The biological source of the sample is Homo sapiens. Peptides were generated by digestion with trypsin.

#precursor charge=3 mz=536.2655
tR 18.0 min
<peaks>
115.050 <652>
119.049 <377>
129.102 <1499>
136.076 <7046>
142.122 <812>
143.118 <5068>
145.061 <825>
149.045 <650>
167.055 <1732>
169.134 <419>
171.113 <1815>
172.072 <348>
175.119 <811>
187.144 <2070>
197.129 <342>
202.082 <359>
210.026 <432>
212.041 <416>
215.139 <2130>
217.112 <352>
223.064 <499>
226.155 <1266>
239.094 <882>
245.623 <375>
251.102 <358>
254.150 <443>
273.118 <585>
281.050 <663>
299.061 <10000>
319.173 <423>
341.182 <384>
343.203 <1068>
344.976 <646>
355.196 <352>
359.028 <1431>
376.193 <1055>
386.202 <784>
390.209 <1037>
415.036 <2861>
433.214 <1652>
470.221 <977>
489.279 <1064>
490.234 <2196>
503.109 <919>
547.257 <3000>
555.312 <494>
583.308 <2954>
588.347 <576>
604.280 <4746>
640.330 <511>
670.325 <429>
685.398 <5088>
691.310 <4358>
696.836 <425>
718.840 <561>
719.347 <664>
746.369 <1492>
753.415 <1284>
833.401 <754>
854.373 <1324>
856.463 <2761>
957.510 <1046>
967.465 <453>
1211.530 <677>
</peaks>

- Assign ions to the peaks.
  136.076 [imm. Y] | 143.118 [a2] | 604.280 [y8] | 691.310 [y9] | 547.257 [y7] | 583.308 [int(PKEDI)] | 490.234 [y6] | 171.113 [b2] | 433.214 [y5] | 746.369 [int(PKEDIY)] | 854.373 [y10] | 753.415 [b7] | 226.155 [int(PK)] | 376.193 [y4] | 470.221 [int(PKED)] | 145.061 [int(SG)] | 175.119 [y1] | 1211.530 [y13] | 719.347 [y15^2+ isotope] | 115.050 [int(GG)] | 718.840 [y15^2+] | 640.330 [b6] | 967.465 [y11] | 254.150 [b5-H2O^2+] | 319.173 [y3] | 169.134 [int(VP-CO)] | 245.623 [y6^2+] | 202.082 [int(SGG)] | 251.102 [int(YS)] | 217.112 [y5^2+] | 355.196 [int(PKE)] | 172.072 [int(GGG)] | 197.129 [int(VP)]

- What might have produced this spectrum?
  AVPKEDIYSGGGGGGSR
Estimated confidence: 99%
Could also be: none
Probably mixed in: ITGNPVVTNR/2 at m/z 535.80, with 215.139 [b2] | 386.202 [b4] | 390.209 [y3] | 489.279 [y4] | 588.347 [y5] | 685.398 [y6] | 856.463 [y8] | 957.510 [y9]